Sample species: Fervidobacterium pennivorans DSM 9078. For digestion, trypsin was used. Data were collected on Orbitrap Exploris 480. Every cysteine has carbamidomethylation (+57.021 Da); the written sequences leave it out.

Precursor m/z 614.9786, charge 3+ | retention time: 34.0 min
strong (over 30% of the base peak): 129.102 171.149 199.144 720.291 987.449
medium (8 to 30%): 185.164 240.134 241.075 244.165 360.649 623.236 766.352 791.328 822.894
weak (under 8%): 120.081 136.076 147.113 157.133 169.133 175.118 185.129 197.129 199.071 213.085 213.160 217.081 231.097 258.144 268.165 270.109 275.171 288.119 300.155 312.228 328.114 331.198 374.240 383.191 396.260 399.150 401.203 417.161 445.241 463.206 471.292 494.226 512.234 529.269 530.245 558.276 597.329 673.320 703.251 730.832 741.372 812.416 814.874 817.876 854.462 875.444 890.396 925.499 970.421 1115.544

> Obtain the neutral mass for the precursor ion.
First m/z − 1.00728, then × 3: 1841.914 Da.

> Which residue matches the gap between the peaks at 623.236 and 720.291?
The gap is 97.055, which matches proline (P), residue mass 97.053.

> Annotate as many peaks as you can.
987.449: y9
171.149: a2
199.144: b2
720.291: y6
360.649: y6^2+
822.894: y15^2+
791.328: y7
185.164: internal VI-CO
240.134: internal EK-H2O
766.352: y14^2+
623.236: y5
558.276: y10^2+
1115.544: y10
185.129: internal IA
730.832: y13^2+
463.206: y4
312.228: b3
157.133: internal IA-CO
417.161: internal ADTE
890.396: y8
258.144: internal EK
288.119: internal ADT
213.160: internal VI
300.155: internal IAD
217.081: internal DT
175.118: y1
268.165: internal PVA
673.320: y12^2+
231.097: internal TE
270.109: internal ADT-H2O
396.260: internal KPVA
197.129: internal PV
494.226: y9^2+
169.133: internal PV-CO
199.071: internal DT-H2O
401.203: internal IADT
970.421: y9-NH3
213.085: internal TE-H2O

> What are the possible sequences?
VVIADTEKPVAPCGACR (0.99)